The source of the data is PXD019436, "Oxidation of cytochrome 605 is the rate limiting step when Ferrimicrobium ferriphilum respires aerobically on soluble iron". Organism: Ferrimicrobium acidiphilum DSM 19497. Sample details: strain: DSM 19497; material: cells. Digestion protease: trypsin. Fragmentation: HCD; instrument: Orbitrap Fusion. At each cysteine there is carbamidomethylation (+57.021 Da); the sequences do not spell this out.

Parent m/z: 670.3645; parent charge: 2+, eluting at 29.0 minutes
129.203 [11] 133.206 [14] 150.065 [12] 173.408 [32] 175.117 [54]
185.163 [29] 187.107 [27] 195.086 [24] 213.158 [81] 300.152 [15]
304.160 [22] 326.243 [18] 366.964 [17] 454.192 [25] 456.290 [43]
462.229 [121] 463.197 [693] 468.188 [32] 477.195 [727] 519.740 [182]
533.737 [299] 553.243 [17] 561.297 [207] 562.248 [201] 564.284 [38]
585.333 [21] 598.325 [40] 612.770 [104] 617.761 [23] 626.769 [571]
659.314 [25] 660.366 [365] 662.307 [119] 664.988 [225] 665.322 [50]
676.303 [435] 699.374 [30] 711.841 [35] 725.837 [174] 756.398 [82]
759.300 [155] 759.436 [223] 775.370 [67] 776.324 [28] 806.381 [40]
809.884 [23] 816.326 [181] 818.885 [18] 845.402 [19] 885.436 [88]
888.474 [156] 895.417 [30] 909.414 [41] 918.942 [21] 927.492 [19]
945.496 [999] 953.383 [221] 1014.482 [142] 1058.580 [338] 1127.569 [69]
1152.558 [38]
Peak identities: 175.117 y1 | 185.163 a2 | 213.158 b2 | 326.243 b3 | 456.290 y4 | 564.284 y10^2 | 585.333 y5 | 699.374 y6 | 756.398 y7 | 885.436 y8 | 1014.482 y9 | 1127.569 y10
Assignment: VLIEEGNEPALR
Probability correct: 90%
Modified residues: none; Molecular formula: C58H98N16O20; Calculated mass: 1338.7143 Da; Share of listed intensity explained: 8%; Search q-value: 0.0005; Protein match: Thioredoxin (trxA1, A0A0D8FWZ9); Residues: 115-126; Protein's organism: Ferrimicrobium acidiphilum; Neutral mass: 1338.714 Da